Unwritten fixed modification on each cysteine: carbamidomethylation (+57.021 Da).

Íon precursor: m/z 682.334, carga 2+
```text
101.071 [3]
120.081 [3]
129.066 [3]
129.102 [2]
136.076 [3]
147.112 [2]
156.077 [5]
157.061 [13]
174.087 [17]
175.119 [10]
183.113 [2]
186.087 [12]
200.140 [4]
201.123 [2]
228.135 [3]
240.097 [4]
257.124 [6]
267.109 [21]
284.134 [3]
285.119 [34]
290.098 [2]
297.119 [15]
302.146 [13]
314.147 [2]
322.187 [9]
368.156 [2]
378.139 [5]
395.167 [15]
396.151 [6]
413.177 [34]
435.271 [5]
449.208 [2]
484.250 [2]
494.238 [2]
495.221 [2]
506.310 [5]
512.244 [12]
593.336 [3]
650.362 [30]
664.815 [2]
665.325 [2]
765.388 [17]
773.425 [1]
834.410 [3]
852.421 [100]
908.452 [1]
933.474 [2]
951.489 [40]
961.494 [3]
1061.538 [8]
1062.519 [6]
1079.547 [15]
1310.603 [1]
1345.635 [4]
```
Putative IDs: {"[+27.9949]-AGQQVSDGSALFR": 0.40, "something else": 0.60}
Neutral mass: 1362.653 Da
Fragment annotation: 101.071 -> imm Q; 120.081 -> imm F; 129.066 -> a2; 157.061 -> b2; 175.119 -> y1; 186.087 -> int GQ; 200.140 -> int QV-28; 228.135 -> int QV; 257.124 -> a3; 267.109 -> b3-18; 285.119 -> b3; 314.147 -> int GQQ; 322.187 -> y2; 395.167 -> b4-18; 396.151 -> b4-17; 413.177 -> b4; 435.271 -> y3; 484.250 -> a5; 494.238 -> b5-18; 495.221 -> b5-17; 506.310 -> y4; 512.244 -> b5; 593.336 -> y5; 650.362 -> y6; 765.388 -> y7; 834.410 -> y8-18; 852.421 -> y8; 933.474 -> y9-18; 951.489 -> y9; 1061.538 -> y10-18; 1062.519 -> y10-17; 1079.547 -> y10

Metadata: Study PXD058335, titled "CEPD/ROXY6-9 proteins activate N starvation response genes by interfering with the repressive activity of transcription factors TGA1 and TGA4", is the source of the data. The sample is from Arabidopsis thaliana. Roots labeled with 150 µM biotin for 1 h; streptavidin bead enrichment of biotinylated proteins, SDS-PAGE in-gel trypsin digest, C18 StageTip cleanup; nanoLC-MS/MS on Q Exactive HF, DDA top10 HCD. Sample details: strain: Col-0; material: root; treatment: biotin 150 µM, 1 h; extract: streptavidin pull-down of biotinylated proteins. Enzymatic digestion was performed using trypsin. Mass spectrometer: Q Exactive HF. These are deconvoluted peaks, so an ion of higher charge, the precursor included, can appear at its 1+ m/z.